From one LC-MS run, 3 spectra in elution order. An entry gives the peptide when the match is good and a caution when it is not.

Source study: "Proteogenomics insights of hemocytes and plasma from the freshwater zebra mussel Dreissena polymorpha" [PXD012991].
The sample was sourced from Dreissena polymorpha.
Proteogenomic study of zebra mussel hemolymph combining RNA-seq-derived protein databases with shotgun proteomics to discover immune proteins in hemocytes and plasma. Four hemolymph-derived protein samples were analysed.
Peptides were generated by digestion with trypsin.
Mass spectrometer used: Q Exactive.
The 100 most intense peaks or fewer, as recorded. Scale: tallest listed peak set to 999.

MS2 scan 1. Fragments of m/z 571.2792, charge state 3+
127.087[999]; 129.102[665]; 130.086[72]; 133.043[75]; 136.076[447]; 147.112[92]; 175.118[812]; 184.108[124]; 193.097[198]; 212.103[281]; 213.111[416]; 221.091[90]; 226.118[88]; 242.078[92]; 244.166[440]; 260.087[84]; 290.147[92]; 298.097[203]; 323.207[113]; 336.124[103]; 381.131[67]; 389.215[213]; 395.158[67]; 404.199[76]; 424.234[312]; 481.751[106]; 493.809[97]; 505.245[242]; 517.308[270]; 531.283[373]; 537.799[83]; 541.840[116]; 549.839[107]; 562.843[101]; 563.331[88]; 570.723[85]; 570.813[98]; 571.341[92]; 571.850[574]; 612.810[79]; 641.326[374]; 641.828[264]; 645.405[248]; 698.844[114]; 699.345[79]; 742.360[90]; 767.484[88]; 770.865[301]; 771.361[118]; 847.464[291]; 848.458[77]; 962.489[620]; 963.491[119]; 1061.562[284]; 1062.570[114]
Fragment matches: no ion series assigned
First choice: no confident match

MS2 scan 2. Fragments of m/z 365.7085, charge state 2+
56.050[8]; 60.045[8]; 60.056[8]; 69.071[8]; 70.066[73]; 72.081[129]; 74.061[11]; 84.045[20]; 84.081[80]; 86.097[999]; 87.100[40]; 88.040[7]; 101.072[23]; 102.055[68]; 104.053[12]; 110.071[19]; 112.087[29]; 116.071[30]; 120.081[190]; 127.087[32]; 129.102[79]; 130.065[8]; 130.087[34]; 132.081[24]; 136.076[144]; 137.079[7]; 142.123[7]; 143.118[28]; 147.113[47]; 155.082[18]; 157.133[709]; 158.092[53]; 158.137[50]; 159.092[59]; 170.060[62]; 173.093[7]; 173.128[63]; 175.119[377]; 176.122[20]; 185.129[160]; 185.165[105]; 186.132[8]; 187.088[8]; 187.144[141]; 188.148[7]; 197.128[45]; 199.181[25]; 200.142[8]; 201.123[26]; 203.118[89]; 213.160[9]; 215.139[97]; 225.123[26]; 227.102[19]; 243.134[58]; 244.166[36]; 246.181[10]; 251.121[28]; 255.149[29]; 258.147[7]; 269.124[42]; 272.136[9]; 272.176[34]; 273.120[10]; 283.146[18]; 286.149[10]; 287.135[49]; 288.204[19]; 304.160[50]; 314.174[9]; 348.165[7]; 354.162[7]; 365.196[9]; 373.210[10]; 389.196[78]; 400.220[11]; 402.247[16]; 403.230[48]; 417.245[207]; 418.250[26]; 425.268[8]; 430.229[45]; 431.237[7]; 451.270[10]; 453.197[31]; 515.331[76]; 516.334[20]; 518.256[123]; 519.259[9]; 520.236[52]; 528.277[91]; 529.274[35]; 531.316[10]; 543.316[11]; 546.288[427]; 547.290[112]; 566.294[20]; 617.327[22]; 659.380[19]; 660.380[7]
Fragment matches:
y1 +K: 147.113
y2 +V: 246.181
y4 +GN: 417.245
y5 +E: 546.288
y6 +A: 617.327
b2 +LA: 185.129
b3 +E: 314.174
y1-H2O: 129.102
y1-NH3: 130.087
y4-NH3: 400.220
y5-H2O: 528.277
b6-H2O: 566.294
a2: 157.133
immonium V: 72.081
immonium E-H2O: 84.045
immonium K-NH3: 84.081
immonium L/I: 86.097
immonium E: 102.055
immonium L/I iso1: 87.100
a2 iso1: 158.137
b2 iso1: 186.132
y4 iso1: 418.250
y5 iso1: 547.290
First choice: LAEGNVK
Conf.: 55%

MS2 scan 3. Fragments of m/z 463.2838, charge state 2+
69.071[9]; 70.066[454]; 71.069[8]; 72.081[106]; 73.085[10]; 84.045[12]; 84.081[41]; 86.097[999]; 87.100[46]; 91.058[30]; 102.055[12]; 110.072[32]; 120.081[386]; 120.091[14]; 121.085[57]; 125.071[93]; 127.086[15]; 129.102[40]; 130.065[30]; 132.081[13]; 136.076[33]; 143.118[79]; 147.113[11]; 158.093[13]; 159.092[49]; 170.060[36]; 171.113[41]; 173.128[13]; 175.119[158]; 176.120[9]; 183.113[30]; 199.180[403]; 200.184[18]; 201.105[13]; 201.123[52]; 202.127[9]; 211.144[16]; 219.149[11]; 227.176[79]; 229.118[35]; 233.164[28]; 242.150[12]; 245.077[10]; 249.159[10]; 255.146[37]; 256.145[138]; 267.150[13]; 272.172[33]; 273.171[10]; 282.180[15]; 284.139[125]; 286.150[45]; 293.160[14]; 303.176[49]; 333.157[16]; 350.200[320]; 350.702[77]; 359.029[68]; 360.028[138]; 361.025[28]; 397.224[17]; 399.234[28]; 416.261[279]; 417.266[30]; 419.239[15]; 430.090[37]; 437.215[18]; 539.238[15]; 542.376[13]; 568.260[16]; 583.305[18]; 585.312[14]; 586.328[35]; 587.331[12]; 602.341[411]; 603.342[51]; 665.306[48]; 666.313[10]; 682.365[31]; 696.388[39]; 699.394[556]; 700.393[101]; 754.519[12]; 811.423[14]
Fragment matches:
y1 +R: 175.119
y2 +Q: 303.176
y3 +L: 416.261
y4 +W: 602.341
y5 +P: 699.394
y5++: 350.200
b2 +IL: 227.176
y1-NH3: 158.093
y2-NH3: 286.150
y3-NH3: 399.234
y4-NH3: 585.312
y4-NH3++: 293.160
y5-NH3: 682.365
a2: 199.180
internal LP: 211.144
internal LQ: 242.150
internal PW-CO: 256.145
internal PW: 284.139
internal LPW: 397.224
immonium P: 70.066
immonium Q-NH3: 84.045
immonium L/I: 86.097
immonium W: 159.092
immonium P iso1: 71.069
immonium L/I iso1: 87.100
y1 iso1: 176.120
a2 iso1: 200.184
y5++ iso1: 350.702
y3 iso1: 417.266
y4 iso1: 603.342
y5 iso1: 700.393
First choice: ILPWLQR
Conf.: 90%
Mods: none
Intensity explained: 70%
Protein: NIPSNAP domain-containing protein (DPMN_162890, A0A9D4ITY3)